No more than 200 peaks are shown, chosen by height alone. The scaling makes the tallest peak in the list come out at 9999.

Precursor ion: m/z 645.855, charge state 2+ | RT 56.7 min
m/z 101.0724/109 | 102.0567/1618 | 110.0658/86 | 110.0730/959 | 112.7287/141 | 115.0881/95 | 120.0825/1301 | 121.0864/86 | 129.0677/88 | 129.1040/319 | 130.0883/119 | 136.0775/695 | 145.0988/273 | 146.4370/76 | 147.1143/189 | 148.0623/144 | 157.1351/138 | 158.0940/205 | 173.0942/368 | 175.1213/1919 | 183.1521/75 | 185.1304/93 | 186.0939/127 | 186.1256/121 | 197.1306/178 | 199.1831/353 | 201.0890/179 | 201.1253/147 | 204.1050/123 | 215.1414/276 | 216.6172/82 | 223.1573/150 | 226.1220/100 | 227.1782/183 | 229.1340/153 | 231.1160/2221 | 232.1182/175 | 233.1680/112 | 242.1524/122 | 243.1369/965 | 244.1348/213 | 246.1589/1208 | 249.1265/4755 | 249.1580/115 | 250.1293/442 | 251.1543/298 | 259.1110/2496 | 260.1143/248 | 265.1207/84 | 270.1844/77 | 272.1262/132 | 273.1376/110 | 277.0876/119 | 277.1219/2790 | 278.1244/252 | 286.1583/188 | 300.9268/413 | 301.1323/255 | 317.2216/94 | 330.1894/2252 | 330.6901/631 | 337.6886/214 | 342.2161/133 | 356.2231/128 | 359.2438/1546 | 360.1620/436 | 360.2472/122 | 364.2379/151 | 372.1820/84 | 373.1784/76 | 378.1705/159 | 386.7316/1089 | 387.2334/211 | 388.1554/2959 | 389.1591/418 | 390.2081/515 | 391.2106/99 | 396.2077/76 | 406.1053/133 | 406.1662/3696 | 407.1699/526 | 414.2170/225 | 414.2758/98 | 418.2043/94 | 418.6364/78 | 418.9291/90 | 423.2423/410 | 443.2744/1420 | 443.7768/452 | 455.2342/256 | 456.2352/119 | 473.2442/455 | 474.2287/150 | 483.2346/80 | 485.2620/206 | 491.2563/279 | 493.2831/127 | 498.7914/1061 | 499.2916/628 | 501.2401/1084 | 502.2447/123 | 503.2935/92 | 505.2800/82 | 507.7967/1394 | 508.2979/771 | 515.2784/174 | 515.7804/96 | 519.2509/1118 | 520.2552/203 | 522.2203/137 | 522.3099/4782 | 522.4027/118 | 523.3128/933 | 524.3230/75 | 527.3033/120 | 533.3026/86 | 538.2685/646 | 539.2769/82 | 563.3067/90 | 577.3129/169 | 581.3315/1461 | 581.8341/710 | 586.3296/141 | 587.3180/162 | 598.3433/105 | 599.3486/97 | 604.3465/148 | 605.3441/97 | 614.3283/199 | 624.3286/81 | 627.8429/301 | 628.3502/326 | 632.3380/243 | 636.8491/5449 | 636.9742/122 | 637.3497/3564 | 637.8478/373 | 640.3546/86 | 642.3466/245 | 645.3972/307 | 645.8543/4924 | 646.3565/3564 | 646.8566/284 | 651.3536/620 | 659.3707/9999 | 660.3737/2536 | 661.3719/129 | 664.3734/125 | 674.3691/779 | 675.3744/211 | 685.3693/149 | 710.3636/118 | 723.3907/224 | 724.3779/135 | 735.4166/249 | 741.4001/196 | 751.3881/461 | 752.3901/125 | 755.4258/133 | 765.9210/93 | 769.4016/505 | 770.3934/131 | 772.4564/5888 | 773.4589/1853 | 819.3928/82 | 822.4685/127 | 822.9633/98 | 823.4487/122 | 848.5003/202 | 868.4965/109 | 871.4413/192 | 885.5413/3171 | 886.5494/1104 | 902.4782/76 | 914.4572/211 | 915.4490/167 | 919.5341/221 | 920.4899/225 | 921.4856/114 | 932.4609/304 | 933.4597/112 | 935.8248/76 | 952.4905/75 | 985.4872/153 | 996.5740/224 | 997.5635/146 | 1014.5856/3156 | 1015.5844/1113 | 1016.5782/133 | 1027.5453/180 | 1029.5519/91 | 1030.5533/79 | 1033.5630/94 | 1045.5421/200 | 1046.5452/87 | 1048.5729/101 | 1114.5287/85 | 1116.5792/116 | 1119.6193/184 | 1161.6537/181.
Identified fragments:
| m/z | ion |
|---|---|
| 102.0567 | a1 |
| 110.0730 | imm H |
| 120.0825 | imm F |
| 121.0864 | imm F 13C |
| 136.0775 | imm Y |
| 157.1351 | LA-CO internal |
| 158.0940 | y1-NH3 |
| 175.1213 | y1 |
| 185.1304 | LA internal |
| 199.1831 | LL-CO internal |
| 215.1414 | EL-CO internal |
| 223.1573 | LH-CO internal |
| 227.1782 | LL internal |
| 229.1340 | y2-NH3 |
| 243.1369 | EL internal |
| 246.1589 | y2 |
| 249.1265 | a2 |
| 250.1293 | a2 13C |
| 251.1543 | LH internal |
| 259.1110 | b2-H2O |
| 260.1143 | b2-H2O 13C |
| 273.1376 | HY-CO internal |
| 277.1219 | b2 |
| 278.1244 | b2 13C |
| 301.1323 | HY internal |
| 330.1894 | y5(2+) |
| 330.6901 | y5(2+) 13C |
| 342.2161 | y3-NH3 |
| 356.2231 | ELL internal |
| 359.2438 | y3 |
| 360.2472 | y3 13C |
| 364.2379 | LLH internal |
| 378.1705 | a3 |
| 386.7316 | y6(2+) |
| 387.2334 | y6(2+) 13C |
| 388.1554 | b3-H2O |
| 389.1591 | b3-H2O 13C |
| 390.2081 | FEL internal |
| 391.2106 | FEL internal 13C |
| 406.1662 | b3 |
| 407.1699 | b3 13C |
| 414.2170 | LHY internal |
| 443.2744 | y7(2+) |
| 443.7768 | y7(2+) 13C |
| 491.2563 | a4 |
| 493.2831 | ELLH internal |
| 498.7914 | y8-H2O(2+) |
| 499.2916 | y8-H2O(2+) 13C |
| 501.2401 | b4-H2O |
| 502.2447 | b4-H2O 13C |
| 503.2935 | FELL internal |
| 505.2800 | y4-NH3 |
| 507.7967 | y8(2+) |
| 508.2979 | y8(2+) 13C |
| 519.2509 | b4 |
| 520.2552 | b4 13C |
| 522.3099 | y4 |
| 523.3128 | y4 13C |
| 527.3033 | LLHY internal |
| 581.3315 | y9(2+) |
| 581.8341 | y9(2+) 13C |
| 614.3283 | b5-H2O |
| 632.3380 | b5 |
| 636.8491 | prec-H2O(2+) |
| 637.3497 | prec-H2O(2+) 13C |
| 637.8478 | prec-H2O(2+) 13C2 |
| 642.3466 | y5-NH3 |
| 645.8543 | prec(2+) |
| 646.3565 | prec(2+) 13C |
| 646.8566 | prec(2+) 13C2 |
| 659.3707 | y5 |
| 660.3737 | y5 13C |
| 661.3719 | y5 13C2 |
| 741.4001 | a6 |
| 751.3881 | b6-H2O |
| 752.3901 | b6-H2O 13C |
| 755.4258 | y6-NH3 |
| 769.4016 | b6 |
| 772.4564 | y6 |
| 773.4589 | y6 13C |
| 885.5413 | y7 |
| 886.5494 | y7 13C |
| 914.4572 | b7-H2O |
| 932.4609 | b7 |
| 933.4597 | b7 13C |
| 996.5740 | y8-H2O |
| 997.5635 | y8-NH3 |
| 1014.5856 | y8 |
| 1015.5844 | y8 13C |
| 1027.5453 | b8-H2O |
| 1045.5421 | b8 |
| 1046.5452 | b8 13C |
| 1116.5792 | b9 |
| 1161.6537 | y9 |
Leading candidate: EFELLHYLAR
How sure: 99%
Modified residues: none
Intensity explained: 84%
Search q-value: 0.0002
Source protein: Transcriptional regulatory protein WalR (yycF, A0AAW9JW43)
Probable second peptide in the scan: GKFTEFLENGYIDTFR (3+, m/z 646.33): b2 186.1256, y3 423.2423, y4 538.2685, y5 651.3536, b6 710.3636, b7 823.4487, y7 871.4413, b8 952.4905, y8 985.4872, y9 1114.5287

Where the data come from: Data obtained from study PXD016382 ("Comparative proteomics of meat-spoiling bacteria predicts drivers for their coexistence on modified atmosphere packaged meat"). The sample: material: bacterial cells; medium: meat simulation medium; time: exponential growth phase. Digestion protease: trypsin. Fragmentation: HCD; instrument: Q Exactive HF-X.